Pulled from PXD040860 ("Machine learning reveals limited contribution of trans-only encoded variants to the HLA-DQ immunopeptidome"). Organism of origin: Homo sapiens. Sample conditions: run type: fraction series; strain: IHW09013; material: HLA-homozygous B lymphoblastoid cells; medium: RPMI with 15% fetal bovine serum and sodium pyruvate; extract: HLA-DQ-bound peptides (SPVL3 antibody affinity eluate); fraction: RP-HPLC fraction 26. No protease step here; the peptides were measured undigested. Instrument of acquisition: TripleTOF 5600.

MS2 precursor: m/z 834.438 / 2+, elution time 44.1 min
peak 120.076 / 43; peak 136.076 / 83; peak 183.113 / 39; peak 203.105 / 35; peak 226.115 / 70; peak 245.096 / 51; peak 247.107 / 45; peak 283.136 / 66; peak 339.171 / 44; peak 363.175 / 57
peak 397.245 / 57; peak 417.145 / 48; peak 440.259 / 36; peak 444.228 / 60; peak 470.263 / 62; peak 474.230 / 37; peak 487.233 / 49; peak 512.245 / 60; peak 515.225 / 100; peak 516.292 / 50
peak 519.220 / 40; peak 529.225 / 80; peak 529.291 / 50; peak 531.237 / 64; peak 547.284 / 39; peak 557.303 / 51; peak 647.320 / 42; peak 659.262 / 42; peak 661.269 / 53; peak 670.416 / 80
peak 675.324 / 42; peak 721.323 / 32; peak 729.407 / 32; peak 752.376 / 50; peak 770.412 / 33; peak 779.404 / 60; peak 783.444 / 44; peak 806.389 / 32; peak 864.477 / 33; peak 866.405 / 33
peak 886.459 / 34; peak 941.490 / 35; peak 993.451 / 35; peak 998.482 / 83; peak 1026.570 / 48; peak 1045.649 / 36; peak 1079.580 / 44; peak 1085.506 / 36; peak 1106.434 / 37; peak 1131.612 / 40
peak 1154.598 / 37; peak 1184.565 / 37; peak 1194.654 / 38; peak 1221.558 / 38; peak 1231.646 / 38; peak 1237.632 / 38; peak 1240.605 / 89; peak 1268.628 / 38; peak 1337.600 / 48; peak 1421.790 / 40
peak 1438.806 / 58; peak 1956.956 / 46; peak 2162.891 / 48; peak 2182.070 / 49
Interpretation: LLMQALPMGALPQGPM
Confidence: 0.90
PTMs: none; Calculated mass: 1666.8609 Da; Intensity explained: 15%; Cleavages seen: 6 of 15; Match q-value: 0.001; Source protein: HLA class II histocompatibility antigen gamma chain (CD74, P04233); Residues: 113-128; Observed mass: 1666.861 Da; Stretches of unproven order: L1-A5, P7-M8, G9-A10, P12-G14, P15-M16
Peak annotations: 247.107 = y2; 529.225 = y5; 557.303 = b5; 670.416 = b6; 770.412 = y8; 998.482 = y10; 1026.570 = b10; 1421.790 = b14